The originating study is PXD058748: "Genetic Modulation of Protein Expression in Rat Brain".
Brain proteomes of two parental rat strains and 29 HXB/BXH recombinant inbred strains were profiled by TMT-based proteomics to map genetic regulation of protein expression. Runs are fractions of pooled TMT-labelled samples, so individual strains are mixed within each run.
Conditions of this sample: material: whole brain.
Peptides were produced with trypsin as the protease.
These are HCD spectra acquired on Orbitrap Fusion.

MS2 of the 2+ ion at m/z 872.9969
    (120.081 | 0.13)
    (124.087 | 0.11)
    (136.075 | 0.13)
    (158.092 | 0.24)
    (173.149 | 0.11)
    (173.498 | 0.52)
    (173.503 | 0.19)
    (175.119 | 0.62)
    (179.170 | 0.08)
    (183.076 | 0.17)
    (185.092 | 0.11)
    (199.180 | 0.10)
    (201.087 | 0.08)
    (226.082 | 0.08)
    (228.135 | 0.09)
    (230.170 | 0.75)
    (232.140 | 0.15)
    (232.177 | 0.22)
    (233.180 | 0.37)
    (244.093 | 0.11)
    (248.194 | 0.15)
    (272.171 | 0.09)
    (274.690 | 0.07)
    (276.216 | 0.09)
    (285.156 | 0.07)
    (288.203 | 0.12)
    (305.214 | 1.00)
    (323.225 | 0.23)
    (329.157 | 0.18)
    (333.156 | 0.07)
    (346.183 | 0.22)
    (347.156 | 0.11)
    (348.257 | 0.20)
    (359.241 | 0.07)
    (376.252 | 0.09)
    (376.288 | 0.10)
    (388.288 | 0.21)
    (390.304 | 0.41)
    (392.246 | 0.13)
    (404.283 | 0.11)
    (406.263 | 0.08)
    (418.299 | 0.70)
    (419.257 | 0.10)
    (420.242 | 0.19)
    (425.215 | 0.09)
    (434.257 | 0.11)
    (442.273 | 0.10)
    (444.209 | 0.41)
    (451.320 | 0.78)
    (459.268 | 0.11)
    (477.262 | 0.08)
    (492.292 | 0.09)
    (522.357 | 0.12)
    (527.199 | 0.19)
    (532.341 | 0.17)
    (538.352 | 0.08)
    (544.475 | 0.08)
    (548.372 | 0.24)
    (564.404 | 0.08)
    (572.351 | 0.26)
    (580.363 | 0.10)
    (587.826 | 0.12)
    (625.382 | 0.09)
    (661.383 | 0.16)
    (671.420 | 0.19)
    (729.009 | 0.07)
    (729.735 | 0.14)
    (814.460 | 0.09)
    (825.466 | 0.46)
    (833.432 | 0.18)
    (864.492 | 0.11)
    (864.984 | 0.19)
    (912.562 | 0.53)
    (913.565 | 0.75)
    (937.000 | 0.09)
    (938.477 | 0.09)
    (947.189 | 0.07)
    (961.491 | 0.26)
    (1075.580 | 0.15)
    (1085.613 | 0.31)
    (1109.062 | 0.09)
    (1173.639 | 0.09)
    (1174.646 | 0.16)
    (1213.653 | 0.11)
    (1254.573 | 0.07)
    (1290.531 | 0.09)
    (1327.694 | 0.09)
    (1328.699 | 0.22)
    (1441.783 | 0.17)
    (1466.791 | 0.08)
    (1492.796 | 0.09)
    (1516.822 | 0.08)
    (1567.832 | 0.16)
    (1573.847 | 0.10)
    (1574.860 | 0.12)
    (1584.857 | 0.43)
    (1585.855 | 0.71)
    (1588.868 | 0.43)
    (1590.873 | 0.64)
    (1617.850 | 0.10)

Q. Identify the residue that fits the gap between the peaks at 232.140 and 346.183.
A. The gap amounts to 114.043; the matching residue is asparagine (N) at residue mass 114.043.

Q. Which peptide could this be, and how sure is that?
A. (tmtpro)-LNEGDQIVLINGR
Reliability: 99%

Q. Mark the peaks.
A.
158.092	y1-NH3
175.119	y1
232.140	y2
285.156	internal ING
305.214	cleaved tag
329.157	y3-NH3
346.183	y3
390.304	a1
418.299	b1
459.268	y4
532.341	b2
572.351	y5
661.383	b3
671.420	y6
833.432	b5
864.492	precursor-NH3++
912.562	y8
961.491	b6
1173.639	b8
1213.653	y11
1327.694	y12

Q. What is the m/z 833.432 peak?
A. m/z 833.432 is assigned as b5, that is, the first 5 residues (LNEGD), charge 1+.

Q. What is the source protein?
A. protein-tyrosine-phosphatase (Ptpn3, A0ABK0L0K4), residues 676 to 688.